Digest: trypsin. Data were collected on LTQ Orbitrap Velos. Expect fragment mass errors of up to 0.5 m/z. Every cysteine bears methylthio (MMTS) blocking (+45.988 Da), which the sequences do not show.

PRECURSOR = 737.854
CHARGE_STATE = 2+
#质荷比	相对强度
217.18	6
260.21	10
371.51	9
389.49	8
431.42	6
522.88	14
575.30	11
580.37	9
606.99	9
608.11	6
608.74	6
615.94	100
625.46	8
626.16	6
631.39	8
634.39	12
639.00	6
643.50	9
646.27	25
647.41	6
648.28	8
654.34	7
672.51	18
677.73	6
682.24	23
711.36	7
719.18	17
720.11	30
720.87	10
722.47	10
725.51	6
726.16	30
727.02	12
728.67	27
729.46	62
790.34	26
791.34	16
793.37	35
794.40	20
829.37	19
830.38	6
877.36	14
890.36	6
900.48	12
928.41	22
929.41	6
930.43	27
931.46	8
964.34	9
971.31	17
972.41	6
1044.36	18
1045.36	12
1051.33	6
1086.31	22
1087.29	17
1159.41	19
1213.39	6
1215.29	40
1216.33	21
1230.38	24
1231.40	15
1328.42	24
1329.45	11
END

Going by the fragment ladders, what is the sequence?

A neutral mass of 1473.693 Da follows from the precursor at m/z 737.854 with charge 2+.

The y ladder begins at 19.018 (water plus a proton) and is read from the C-terminus:
y2 260.21: +241.19 = a gap consistent with K/Q + L/I
y 575.30: +315.09 = a gap consistent with E + W
y 646.27: +70.97 = A
y 793.37: +147.10 = F
y 930.43: +137.06 = H
y 1044.36: +113.93 = N
y 1159.41: +115.05 = D
y 1230.38: +70.97 = A
Mass difference, last y ion to MH+: 244.32 = a gap consistent with D + E, or F + P, or L/I + M, or M(+15.99) + P

b series, N-terminal end first, starting from the mass of a proton (1.007):
b 682.24: +681.23 = residues not identified by this step
b 829.37: +147.13 = F
b 900.48: +71.11 = A
b 971.31: +70.83 = A
b 1086.31: +115.00 = D
b 1215.29: +128.98 = E
b 1328.42: +113.13 = L/I
Last b ion to MH+ minus water: 128.27 = K/Q

The steps fix (244.32 Da)ADNHFAADEL(K/Q), where a mass stands for residues that they leave open. Leu and Ile weigh the same, so both are written L.

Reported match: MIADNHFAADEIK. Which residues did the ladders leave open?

- MI: calculated 244.125, observed 244.32
Total: 1473.692 Da calculated, 1473.693 Da from the precursor.

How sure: 0.99
Labelled peaks: y2 = 260.21, y5 = 575.30, y6 = 646.27, y7 = 793.37, y8 = 930.43, y9 = 1044.36, y9 2+ = 522.88, y10 = 1159.41, y10 2+ = 580.37, y11 = 1230.38, y11 2+ = 615.94, y12 2+ = 672.51, b6 = 682.24, b7 = 829.37, b8 = 900.48, b9 = 971.31, b10 = 1086.31, b11 = 1215.29, b12 = 1328.42, y11-NH3 = 1213.39, a2 = 217.18, p-H2O 2+ = 728.67, y6 iso1 = 647.41, y7 iso1 = 794.40, b7 iso1 = 830.38, y8 iso1 = 931.46, b9 iso1 = 972.41, y9 iso1 = 1045.36, b10 iso1 = 1087.29, b11 iso1 = 1216.33, y11 iso1 = 1231.40, b12 iso1 = 1329.45